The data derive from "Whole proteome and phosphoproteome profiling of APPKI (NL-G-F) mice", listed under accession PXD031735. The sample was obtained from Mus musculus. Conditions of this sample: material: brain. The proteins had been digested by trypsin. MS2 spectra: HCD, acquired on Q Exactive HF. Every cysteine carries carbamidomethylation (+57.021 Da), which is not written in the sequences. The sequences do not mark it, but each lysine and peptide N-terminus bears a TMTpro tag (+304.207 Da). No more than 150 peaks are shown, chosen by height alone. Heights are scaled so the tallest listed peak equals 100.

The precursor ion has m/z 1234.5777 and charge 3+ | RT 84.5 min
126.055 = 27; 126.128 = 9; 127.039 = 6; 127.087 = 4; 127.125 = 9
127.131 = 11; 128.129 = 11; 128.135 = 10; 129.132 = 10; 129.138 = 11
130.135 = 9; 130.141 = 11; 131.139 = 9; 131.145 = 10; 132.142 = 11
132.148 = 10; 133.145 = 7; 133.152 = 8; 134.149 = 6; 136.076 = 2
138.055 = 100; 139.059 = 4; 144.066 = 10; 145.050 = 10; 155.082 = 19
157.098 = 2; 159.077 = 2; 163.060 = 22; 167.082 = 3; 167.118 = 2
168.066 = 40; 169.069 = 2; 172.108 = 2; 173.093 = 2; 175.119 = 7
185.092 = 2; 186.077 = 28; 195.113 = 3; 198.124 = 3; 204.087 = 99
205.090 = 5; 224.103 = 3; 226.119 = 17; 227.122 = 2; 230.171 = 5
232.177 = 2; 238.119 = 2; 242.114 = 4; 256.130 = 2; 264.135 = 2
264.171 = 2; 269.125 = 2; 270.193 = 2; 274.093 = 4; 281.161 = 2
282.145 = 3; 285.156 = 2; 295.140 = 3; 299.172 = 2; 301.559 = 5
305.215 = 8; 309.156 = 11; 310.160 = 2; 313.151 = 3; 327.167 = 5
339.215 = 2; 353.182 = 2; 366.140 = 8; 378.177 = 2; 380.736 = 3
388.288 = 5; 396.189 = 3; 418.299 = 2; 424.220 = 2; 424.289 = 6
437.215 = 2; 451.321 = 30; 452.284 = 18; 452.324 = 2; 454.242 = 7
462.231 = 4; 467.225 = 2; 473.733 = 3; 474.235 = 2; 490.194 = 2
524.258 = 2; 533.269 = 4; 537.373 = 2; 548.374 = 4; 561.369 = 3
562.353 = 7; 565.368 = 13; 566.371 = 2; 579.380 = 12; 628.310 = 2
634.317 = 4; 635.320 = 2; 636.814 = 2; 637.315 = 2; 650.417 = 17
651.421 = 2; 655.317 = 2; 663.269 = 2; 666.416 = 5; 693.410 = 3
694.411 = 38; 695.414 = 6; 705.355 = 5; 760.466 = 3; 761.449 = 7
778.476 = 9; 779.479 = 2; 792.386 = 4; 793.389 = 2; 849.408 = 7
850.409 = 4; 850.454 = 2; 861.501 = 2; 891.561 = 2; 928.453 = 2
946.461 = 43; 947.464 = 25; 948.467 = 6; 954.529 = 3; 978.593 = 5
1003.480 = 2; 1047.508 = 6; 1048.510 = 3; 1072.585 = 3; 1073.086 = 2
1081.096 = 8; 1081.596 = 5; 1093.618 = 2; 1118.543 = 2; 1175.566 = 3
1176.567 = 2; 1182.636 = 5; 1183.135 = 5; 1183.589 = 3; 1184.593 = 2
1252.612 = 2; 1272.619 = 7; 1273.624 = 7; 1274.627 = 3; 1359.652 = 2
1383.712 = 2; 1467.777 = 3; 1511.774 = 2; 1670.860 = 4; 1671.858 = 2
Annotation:
451.321  y1 +K
579.380  y2 +Q
650.417  y3 +A
778.476  y4 +Q
891.561  y5 +I
978.593  y6 +S
1093.618  y7 +D
1467.777  y10 +PYN
452.284  b1 +F
565.368  b2 +L
694.411  b3 +E
954.529  b5 +PY
1183.589  b7 +ND
1383.712  b9 +SI
1511.774  b10 +Q
561.369  y2-H2O
562.353  y2-NH3
760.466  y4-H2O
761.449  y4-NH3
424.289  a1
537.373  a2
666.416  a3
138.055  HexNAc fragment
144.066  HexNAc fragment
168.066  HexNAc-2H2O
186.077  HexNAc-H2O
204.087  HexNAc
366.140  HexHexNAc
1081.096  Y0++
1182.636  Y1++
490.194  internal PYND
136.076  Imm-Y
305.215  intact tag
126.128  reporter
127.125  reporter
127.131  reporter
128.129  reporter
128.135  reporter
129.132  reporter
129.138  reporter
130.135  reporter
130.141  reporter
131.139  reporter
131.145  reporter
132.142  reporter
132.148  reporter
133.145  reporter
133.152  reporter
134.149  reporter
139.059  HexNAc fragment M+1
169.069  HexNAc-2H2O M+1
205.090  HexNAc M+1
452.324  y1 M+1
566.371  b2 M+1
651.421  y3 M+1
695.414  b3 M+1
779.479  y4 M+1
1081.596  Y0++ M+1
1183.135  Y1++ M+1
1184.593  b7 M+1
Top hit: FLEPYN[Glycan:HexNAc2Hex7]DSIQAQK
Confidence in the match: 90%
Formula: C144[13C]14H251N21[15N]4O74
Monoisotopic mass: 3700.6997 Da
Error: +3.1 ppm
Explained intensity: 62%
Backbone bonds with an ion: 11 of 12
Source protein: Sodium/potassium-transporting ATPase subunit beta-2 (Atp1b2, P14231)
Residues: 113-125
Taxon: Mus musculus
Observed mass: 3700.711 Da
Order not fixed by the main ion series: P4-Y5